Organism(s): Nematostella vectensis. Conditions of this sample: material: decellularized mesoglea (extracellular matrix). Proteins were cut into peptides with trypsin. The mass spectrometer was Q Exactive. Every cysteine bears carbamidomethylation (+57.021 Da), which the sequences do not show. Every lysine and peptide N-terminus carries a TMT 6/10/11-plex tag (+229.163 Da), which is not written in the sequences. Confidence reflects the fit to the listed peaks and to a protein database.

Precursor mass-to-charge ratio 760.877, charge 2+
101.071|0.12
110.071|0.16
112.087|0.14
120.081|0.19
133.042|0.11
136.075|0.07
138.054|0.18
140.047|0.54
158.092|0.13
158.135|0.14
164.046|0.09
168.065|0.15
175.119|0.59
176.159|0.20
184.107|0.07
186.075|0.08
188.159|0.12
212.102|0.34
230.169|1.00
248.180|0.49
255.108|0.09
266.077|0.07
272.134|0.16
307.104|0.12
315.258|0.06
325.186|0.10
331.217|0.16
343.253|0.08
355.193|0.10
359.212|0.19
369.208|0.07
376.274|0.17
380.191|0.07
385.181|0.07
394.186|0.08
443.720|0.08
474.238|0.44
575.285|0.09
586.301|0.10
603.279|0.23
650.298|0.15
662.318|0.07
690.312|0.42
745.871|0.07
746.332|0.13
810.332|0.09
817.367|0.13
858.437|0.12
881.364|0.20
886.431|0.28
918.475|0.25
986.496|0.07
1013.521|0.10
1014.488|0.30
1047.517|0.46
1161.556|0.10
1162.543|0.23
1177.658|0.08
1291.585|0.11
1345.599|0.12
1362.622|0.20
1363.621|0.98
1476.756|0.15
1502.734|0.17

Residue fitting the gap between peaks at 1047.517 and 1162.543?
gap=115.026; residue=aspartate (D); residue mass=115.027

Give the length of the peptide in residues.
It contains 11 residues.

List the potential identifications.
- EDESPVQFANR (confident, 99%)

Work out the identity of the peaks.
{"101.071": "Q immonium", "112.087": "R-NH3 immonium", "120.081": "F immonium", "158.092": "y1-NH3", "175.119": "y1", "230.169": "tag ion", "272.134": "y2-NH3", "325.186": "internal-PVQ", "331.217": "a1", "359.212": "b1", "474.238": "b2", "575.285": "a3", "603.279": "b3", "662.318": "a4", "690.312": "b4", "858.437": "a6", "886.431": "b6", "918.475": "y8", "986.496": "a7", "1014.488": "b7", "1047.517": "y9", "1161.556": "b8", "1162.543": "y10"}

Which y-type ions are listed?
y1, y8, y9 and y10.

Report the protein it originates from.
Phospholipid/glycerol acyltransferase domain-containing protein (NEMVEDRAFT_v1g117735, A7SGS1), residues 385 to 395.